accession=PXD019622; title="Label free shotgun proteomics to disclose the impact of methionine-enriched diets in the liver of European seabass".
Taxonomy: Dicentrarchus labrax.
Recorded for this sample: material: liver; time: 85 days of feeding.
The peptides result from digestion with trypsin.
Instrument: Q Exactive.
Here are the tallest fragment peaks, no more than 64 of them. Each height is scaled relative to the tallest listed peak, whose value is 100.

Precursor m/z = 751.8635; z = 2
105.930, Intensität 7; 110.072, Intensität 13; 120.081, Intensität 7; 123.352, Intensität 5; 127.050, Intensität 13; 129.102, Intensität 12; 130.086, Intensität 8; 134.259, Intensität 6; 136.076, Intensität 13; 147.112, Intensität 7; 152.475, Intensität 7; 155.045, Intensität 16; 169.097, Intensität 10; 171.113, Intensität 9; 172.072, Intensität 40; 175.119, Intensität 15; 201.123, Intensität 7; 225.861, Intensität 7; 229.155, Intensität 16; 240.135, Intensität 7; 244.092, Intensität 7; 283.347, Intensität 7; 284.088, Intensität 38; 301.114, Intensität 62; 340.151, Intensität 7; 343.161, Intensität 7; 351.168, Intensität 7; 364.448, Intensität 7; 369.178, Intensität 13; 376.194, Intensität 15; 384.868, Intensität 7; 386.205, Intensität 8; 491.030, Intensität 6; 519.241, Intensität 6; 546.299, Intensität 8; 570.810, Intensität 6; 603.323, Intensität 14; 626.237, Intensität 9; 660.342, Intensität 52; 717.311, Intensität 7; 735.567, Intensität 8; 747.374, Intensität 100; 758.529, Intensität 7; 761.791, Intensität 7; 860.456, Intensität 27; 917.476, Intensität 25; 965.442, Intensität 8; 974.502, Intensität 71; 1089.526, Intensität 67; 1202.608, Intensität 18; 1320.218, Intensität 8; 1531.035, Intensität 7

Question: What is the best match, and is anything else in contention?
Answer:
#1 GNELDGGLSGGGLSGGR (prob. 99%)

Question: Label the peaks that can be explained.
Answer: 155.045 b2-NH3; 171.113 int. GL; 172.072 b2; 175.119 y1; 201.123 int. LS; 244.092 int. NE; 284.088 b3-NH3; 301.114 b3; 343.161 int. LDGG; 376.194 y4; 546.299 y6; 603.323 y7; 626.237 b7-NH3; 660.342 y8; 747.374 y9; 860.456 y10; 917.476 y11; 974.502 y12; 1089.526 y13; 1202.608 y14

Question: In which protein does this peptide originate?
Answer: EMILIN-1 (LOC127351004, A0A8C4HRE7), residues 278 to 294.

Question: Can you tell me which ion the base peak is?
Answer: For m/z 747.374, the assignment is y9: the last 9 residues (SGGGLSGGR), charge 1+.